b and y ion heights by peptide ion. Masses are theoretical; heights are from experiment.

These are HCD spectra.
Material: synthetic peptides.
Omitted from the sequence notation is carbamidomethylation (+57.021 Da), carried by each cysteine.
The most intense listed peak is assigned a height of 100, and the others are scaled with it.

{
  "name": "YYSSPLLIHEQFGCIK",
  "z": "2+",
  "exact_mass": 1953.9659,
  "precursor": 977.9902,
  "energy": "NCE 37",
  "productMz": [147.113, 260.197, 327.134, 414.166, 420.228, 477.249, 509.742, 622.826, 624.317, 727.895, 752.376, 881.419, 1018.477, 1131.562, 1244.646, 1454.782, 1541.814],
  "abundance": [21, 8, 54, 7, 7, 9, 9, 6, 30, 9, 37, 61, 100, 39, 20, 28, 7],
  "annotation": ["y1", "y2", "b2", "b3", "y3", "y4", "y8(2+)", "y10(2+)", "y5", "y12(2+)", "y6", "y7", "y8", "y9", "y10", "y12", "y13"]
}

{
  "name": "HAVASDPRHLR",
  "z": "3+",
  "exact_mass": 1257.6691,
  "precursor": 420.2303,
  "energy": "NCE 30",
  "productMz": [175.119, 209.103, 288.203, 291.185, 308.172, 339.712, 379.209, 425.262, 466.241, 525.794, 561.312, 581.268],
  "abundance": [4, 15, 1, 1, 5, 100, 3, 4, 1, 2, 2, 10],
  "annotation": ["y1", "b2", "y2", "y4(2+)", "b3", "y5(2+)", "b4", "y3", "b5", "y9(2+)", "y10(2+)", "b6"]
}

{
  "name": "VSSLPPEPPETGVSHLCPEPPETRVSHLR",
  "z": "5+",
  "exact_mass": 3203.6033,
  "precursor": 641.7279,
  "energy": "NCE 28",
  "productMz": [175.119, 187.108, 274.140, 387.224, 397.891, 434.759, 473.256, 484.277, 526.600, 547.807, 564.295, 596.333, 609.981, 638.992, 660.855, 672.014, 691.022, 709.381, 710.372, 724.704, 767.718, 789.396, 800.069, 832.420, 845.938, 907.785, 914.468, 940.136, 957.984, 1086.553],
  "abundance": [10, 14, 5, 9, 6, 36, 4, 13, 5, 6, 3, 100, 5, 5, 3, 3, 8, 91, 54, 30, 13, 48, 86, 69, 21, 3, 5, 2, 10, 3],
  "annotation": ["y1", "b2", "b3", "b4", "y10(3+)", "y7(2+)", "y12(3+)", "b5", "y13(3+)", "y9(2+)", "y14(3+)", "y10(2+)", "y15(3+)", "y16(3+)", "y11(2+)", "y17(3+)", "y18(3+)", "y12(2+)", "b7", "y19(3+)", "y20(3+)", "y13(2+)", "y21(3+)", "y22(3+)", "y14(2+)", "y24(3+)", "y15(2+)", "y25(3+)", "y16(2+)", "y19(2+)"]
}

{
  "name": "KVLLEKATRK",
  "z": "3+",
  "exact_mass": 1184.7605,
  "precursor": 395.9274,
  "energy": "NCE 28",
  "productMz": [147.113, 238.153, 302.200, 404.262, 423.264, 475.299, 479.806, 520.335, 529.340, 603.394, 732.436, 845.520],
  "abundance": [19, 17, 14, 26, 31, 68, 100, 13, 78, 24, 36, 18],
  "annotation": ["y1", "y4(2+)", "y5(2+)", "y3", "y7(2+)", "y4", "y8(2+)", "b9(2+)", "y9(2+)", "y5", "y6", "y7"]
}

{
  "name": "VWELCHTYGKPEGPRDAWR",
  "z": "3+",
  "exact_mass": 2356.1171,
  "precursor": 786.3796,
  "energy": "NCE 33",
  "productMz": [175.119, 286.155, 415.198, 429.222, 432.235, 542.270, 634.828, 716.360, 766.884, 835.413, 857.438, 915.429, 926.419, 963.452, 971.971, 1036.492, 1083.533, 1129.532],
  "abundance": [34, 68, 47, 48, 57, 30, 30, 68, 100, 81, 10, 91, 12, 10, 44, 66, 12, 10],
  "annotation": ["y1", "b2", "b3", "y7(2+)", "y3", "y9(2+)", "y11(2+)", "y12(2+)", "y13(2+)", "y14(2+)", "y7", "y15(2+)", "b7", "b16(2+)", "y16(2+)", "y17(2+)", "y9", "y18(2+)"]
}

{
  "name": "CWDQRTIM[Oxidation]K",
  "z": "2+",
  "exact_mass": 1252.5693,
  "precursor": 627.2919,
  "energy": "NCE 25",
  "productMz": [147.113, 294.148, 347.117, 396.723, 462.144, 480.721, 547.277, 554.239, 664.381, 792.440, 847.352, 907.467, 960.436, 1107.471],
  "abundance": [36, 85, 36, 25, 67, 21, 19, 59, 22, 70, 16, 77, 100, 51],
  "annotation": ["y1", "y2", "b2", "y6(2+)", "b3", "b7(2+)", "y8(2+)", "b8(2+)", "y5", "y6", "b6", "y7", "b7", "b8"]
}

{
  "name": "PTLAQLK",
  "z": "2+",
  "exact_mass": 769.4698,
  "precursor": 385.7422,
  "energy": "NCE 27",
  "productMz": [147.113, 199.108, 260.197, 388.255, 459.293, 511.287, 572.377, 673.424],
  "abundance": [19, 28, 13, 8, 32, 6, 81, 100],
  "annotation": ["y1", "b2", "y2", "y3", "y4", "b5", "y5", "y6"]
}

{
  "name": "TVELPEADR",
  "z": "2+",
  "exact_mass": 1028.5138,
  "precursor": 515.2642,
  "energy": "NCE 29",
  "productMz": [175.119, 201.123, 290.146, 294.143, 330.166, 350.685, 361.183, 443.250, 490.226, 587.278, 700.362, 829.405],
  "abundance": [13, 60, 1, 21, 46, 4, 4, 7, 4, 100, 23, 82],
  "annotation": ["y1", "b2", "y2", "y5(2+)", "b3", "y6(2+)", "y3", "b4", "y4", "y5", "y6", "y7"]
}

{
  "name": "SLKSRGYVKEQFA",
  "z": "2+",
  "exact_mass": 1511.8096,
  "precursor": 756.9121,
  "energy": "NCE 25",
  "productMz": [237.123, 365.182, 574.825, 622.320, 638.854, 656.854, 712.388, 721.388, 891.505, 1019.600, 1148.642],
  "abundance": [10, 9, 7, 15, 73, 12, 100, 13, 19, 20, 15],
  "annotation": ["y2", "y3", "b10(2+)", "y5", "b11(2+)", "y11(2+)", "b12(2+)", "y6", "b8", "b9", "b10"]
}

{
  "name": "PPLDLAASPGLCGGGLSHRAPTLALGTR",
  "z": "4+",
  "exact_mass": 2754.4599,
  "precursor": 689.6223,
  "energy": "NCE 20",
  "productMz": [308.197, 414.751, 423.224, 483.948, 502.955, 521.962, 528.320, 536.308, 575.306, 607.345, 613.000, 619.653, 630.393, 640.365, 643.332, 664.358, 678.382, 693.369, 696.907, 725.418, 740.727, 747.060, 753.929, 765.414, 778.422, 782.439, 854.459, 862.455, 862.467, 918.997, 919.488, 947.507, 996.034, 1032.572, 1192.603],
  "abundance": [3, 4, 11, 2, 5, 9, 3, 4, 54, 5, 14, 4, 2, 17, 6, 90, 20, 6, 4, 11, 2, 3, 24, 40, 8, 100, 4, 85, 85, 5, 44, 13, 8, 20, 2],
  "annotation": ["b3", "y8(2+)", "b4", "y14(3+)", "y15(3+)", "y16(3+)", "y10(2+)", "b5", "y17(3+)", "b6", "y18(3+)", "b19(3+)", "y6", "y12(2+)", "b20(3+)", "y20(3+)", "b7", "y21(3+)", "y13(2+)", "y14(2+)", "y23(3+)", "b23(3+)", "y15(2+)", "b8", "y24(3+)", "y16(2+)", "y26(3+)", "y17(2+)", "b9", "y18(2+)", "b10", "y19(2+)", "y20(2+)", "b11", "b12"]
}

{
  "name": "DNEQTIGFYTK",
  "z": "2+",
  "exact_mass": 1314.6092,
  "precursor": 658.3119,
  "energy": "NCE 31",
  "productMz": [147.113, 230.077, 248.160, 308.160, 359.120, 364.703, 411.224, 479.256, 487.178, 558.292, 588.226, 615.314, 701.310, 728.398, 758.332, 829.445, 905.400, 957.504, 1086.547],
  "abundance": [15, 57, 35, 1, 28, 1, 39, 1, 3, 15, 5, 100, 1, 38, 1, 59, 1, 19, 14],
  "annotation": ["y1", "b2", "y2", "y5(2+)", "b3", "y6(2+)", "y3", "y8(2+)", "b4", "y4", "b5", "y5", "b6", "y6", "b7", "y7", "b8", "y8", "y9"]
}

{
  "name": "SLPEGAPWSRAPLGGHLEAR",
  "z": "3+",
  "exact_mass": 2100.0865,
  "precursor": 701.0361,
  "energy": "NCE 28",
  "productMz": [175.119, 201.123, 246.156, 298.176, 313.174, 370.196, 475.264, 555.277, 625.342, 632.349, 682.363, 725.389, 739.385, 773.916, 809.434, 837.945, 852.469, 902.466, 949.521, 950.992],
  "abundance": [3, 16, 8, 2, 2, 2, 2, 3, 2, 3, 5, 3, 5, 100, 9, 62, 3, 29, 4, 95],
  "annotation": ["y1", "b2", "y2", "b3", "y5(2+)", "y7(2+)", "y9(2+)", "b6", "y5", "y12(2+)", "y6", "y13(2+)", "y7", "y14(2+)", "y15(2+)", "y16(2+)", "y8", "y17(2+)", "y9", "y18(2+)"]
}

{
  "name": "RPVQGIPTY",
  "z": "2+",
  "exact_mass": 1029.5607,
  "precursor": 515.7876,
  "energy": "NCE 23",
  "productMz": [182.081, 254.161, 269.658, 283.129, 326.200, 353.230, 374.727, 380.182, 425.251, 481.288, 493.266, 538.310, 550.287, 651.394, 678.346, 748.446, 777.414, 849.494],
  "abundance": [10, 1, 1, 3, 3, 1, 4, 66, 3, 2, 1, 3, 1, 100, 1, 1, 1, 13],
  "annotation": ["y1", "b2", "b5(2+)", "y2", "b6(2+)", "b3", "b7(2+)", "y3", "b8(2+)", "b4", "y4", "b5", "y5", "b6", "y6", "b7", "y7", "b8"]
}